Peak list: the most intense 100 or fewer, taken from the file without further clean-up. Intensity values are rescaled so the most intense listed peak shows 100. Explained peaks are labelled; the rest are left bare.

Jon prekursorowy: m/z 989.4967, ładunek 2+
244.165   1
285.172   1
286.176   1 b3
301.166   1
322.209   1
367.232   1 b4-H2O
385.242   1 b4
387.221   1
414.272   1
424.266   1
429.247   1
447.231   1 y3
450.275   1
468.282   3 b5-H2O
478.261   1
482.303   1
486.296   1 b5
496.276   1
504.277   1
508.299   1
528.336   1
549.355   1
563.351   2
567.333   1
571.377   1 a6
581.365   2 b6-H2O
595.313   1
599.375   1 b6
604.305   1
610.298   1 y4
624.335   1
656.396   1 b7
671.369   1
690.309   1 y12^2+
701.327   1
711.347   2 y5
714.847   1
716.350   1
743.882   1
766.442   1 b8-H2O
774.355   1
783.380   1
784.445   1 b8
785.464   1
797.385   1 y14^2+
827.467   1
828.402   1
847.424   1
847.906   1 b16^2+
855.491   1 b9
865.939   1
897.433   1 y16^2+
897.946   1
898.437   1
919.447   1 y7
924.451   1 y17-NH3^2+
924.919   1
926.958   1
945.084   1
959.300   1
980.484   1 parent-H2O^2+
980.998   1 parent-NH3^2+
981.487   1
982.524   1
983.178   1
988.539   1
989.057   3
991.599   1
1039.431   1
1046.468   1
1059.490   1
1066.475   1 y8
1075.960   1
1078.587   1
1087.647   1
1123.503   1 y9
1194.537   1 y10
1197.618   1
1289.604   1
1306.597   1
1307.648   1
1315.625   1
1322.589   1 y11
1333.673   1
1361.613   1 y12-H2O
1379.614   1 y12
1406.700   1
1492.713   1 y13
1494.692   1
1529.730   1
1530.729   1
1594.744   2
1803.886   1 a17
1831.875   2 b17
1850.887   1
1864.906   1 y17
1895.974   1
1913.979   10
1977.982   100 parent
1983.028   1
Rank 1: LATVTLGQAGM(+15.99)HATYYHK
Match confidence: 85%
Mods: oxidation on M11
Theoretical neutral mass: 1976.9778 Da
Matched intensity: 75%
Cleavages seen: 16 of 17
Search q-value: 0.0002
Protein's organism: Mus musculus
Observed mass: 1976.979 Da
Termini: one end was not made by the enzyme

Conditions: This sample is of Mus musculus origin. The sample: treatment: proximity-dependent biotinylation of Lima1 interactors; extract: anti-biotin antibody enrichment of biotinylated peptides. Proteins were cut into peptides with trypsin. Mass spectrometer: timsTOF Pro. The peak lists were processed by MaxQuant, which moves fragments of known charge to their 1+ m/z.